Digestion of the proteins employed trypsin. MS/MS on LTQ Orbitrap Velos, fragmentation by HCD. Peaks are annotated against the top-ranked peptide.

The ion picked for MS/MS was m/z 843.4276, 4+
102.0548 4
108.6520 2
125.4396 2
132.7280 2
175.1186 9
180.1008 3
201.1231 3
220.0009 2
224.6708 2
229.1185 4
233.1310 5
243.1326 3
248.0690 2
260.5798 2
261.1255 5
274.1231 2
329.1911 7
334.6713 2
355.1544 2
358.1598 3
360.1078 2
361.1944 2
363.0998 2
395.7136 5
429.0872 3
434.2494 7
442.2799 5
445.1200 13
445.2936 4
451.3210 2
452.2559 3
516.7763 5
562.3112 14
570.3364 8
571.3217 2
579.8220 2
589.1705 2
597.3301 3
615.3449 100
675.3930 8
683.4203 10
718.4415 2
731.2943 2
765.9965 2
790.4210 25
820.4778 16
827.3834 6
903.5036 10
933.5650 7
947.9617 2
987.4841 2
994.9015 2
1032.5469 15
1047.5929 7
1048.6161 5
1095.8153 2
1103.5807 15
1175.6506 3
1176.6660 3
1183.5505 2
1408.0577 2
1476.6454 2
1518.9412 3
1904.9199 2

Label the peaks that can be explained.
102.0548 [imm. E] | 175.1186 [y1] | 201.1231 [internal-ID-CO] | 229.1185 [internal-ID] | 233.1310 [internal-LM[+15.9949]-CO] | 243.1326 [internal-LE] | 248.0690 [internal-C[+57.0215]S] | 261.1255 [internal-LM[+15.9949]] | 274.1231 [internal-LC[+57.0215]] | 329.1911 [y3] | 358.1598 [internal-DLE] | 360.1078 [internal-DED] | 363.0998 [internal-C[+57.0215]SD] | 434.2494 [b1] | 442.2799 [y4] | 562.3112 [b2] | 570.3364 [y5] | 579.8220 [y10-NH3^2] | 675.3930 [b3] | 683.4203 [y6] | 790.4210 [b4] | 820.4778 [y7] | 903.5036 [b5] | 933.5650 [y8] | 947.9617 [y16^2] | 1032.5469 [b6] | 1047.5929 [y9] | 1103.5807 [b7] | 1175.6506 [y10] | 1176.6660 [y10 M+1]

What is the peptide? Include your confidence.
  [+304.2054]-EQIDLEALM[+15.9949]LC[+57.0215]SDEDLQNIHLQLGPR | near certain